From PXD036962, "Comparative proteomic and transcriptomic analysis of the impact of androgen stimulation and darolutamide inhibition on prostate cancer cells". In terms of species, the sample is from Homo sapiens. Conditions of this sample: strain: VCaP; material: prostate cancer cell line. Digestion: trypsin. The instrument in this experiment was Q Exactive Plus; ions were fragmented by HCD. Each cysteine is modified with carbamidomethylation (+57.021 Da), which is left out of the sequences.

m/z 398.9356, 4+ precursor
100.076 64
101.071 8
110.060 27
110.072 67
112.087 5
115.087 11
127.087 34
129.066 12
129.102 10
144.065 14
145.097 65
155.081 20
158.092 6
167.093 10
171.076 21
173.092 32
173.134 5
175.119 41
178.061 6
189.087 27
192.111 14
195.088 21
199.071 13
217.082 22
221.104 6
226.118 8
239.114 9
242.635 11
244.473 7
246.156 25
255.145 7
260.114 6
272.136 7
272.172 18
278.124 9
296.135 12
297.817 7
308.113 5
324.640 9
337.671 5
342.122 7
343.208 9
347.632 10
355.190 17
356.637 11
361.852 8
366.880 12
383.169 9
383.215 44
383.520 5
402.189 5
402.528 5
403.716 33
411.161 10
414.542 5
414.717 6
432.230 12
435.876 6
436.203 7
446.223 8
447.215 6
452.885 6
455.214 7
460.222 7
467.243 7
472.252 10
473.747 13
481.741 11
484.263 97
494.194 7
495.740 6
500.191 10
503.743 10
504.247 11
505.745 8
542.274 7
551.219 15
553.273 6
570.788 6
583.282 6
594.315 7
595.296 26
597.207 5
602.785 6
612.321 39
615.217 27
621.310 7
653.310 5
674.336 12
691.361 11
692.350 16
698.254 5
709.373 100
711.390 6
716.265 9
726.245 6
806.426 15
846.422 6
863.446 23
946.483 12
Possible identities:
#1 ATDTGHM[Oxidation]GPPQTHAR (high, 99%)
Elemental formula: C64H101N23O23S; Theoretical neutral mass: 1591.7161 Da; Protein match: Protein prune homolog 2 (PRUNE2, Q8WUY3); Taxon: Homo sapiens; Precursor neutral mass: 1591.713 Da; Order not shown by the fragments: A1-T2, G5-H6
Annotation: {"y1": 175.119, "y2": 246.156, "y3": 383.215, "y3^2+": 192.111, "y4": 484.263, "y4^2+": 242.635, "y5": 612.321, "y6": 709.373, "y6^2+": 355.190, "y7": 806.426, "y7^2+": 403.716, "y8": 863.446, "y8^2+": 432.230, "y9^2+": 505.745, "y11^2+": 602.785, "y11^3+": 402.189, "y12^2+": 653.310, "y12^3+": 435.876, "b2": 173.092, "y1-17": 158.092, "y5-18": 594.315, "y5-17": 595.296, "y6-18": 691.361, "y6-17": 692.350, "y8-17": 846.422, "y9-64": 946.483, "y9-64^2+": 473.747, "y11-64^2+": 570.788, "y12-64^2+": 621.310, "b2-18": 155.081, "b7-18^2+": 356.637, "a2": 145.097, "internal GH-28": 167.093, "internal TD-28": 189.087, "internal GH": 195.088, "internal TD-18": 199.071, "internal TD": 217.082, "internal TH-18": 221.104, "internal PQ": 226.118, "internal TH": 239.114, "internal TGH-18": 278.124, "internal TGH": 296.135, "internal GHM[Oxidation]": 342.122, "internal DTGH": 411.161, "immonium Q": 101.071, "immonium H": 110.072, "immonium R-17": 112.087}